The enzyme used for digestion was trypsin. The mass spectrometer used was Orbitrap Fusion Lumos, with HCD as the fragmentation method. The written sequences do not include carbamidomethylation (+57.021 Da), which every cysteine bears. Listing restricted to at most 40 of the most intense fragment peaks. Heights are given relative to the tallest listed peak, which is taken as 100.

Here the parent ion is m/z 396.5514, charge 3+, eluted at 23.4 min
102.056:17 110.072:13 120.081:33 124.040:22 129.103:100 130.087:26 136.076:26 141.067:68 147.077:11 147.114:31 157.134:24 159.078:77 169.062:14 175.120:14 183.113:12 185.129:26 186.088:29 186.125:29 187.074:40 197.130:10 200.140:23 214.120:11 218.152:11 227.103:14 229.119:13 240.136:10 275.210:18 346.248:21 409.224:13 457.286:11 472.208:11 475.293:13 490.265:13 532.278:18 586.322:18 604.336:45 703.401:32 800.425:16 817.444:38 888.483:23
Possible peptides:
1. GELANVEEAKK | 99%
Modified residues: none
Theoretical neutral mass: 1186.6194 Da
Intensity explained: 72%
Cleavages seen: 9 of 10
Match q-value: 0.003
Measured neutral mass: 1186.632 Da
Residues whose order the peaks leave open: G1-E2
Assignments:
102.056 → imm. E
129.103 → y1-H2O
130.087 → y1-NH3
147.114 → y1
157.134 → LA-CO internal
159.078 → a2
169.062 → b2-H2O
185.129 → LA internal
186.088 → AN internal
186.125 → NV-CO internal
187.074 → b2
200.140 → AK internal
214.120 → NV internal
229.119 → VE internal
275.210 → y2
346.248 → y3
409.224 → y7++
457.286 → y4-H2O
472.208 → NVEE internal
475.293 → y4
586.322 → y5-H2O
604.336 → y5
703.401 → y6
800.425 → y7-NH3
817.444 → y7
888.483 → y8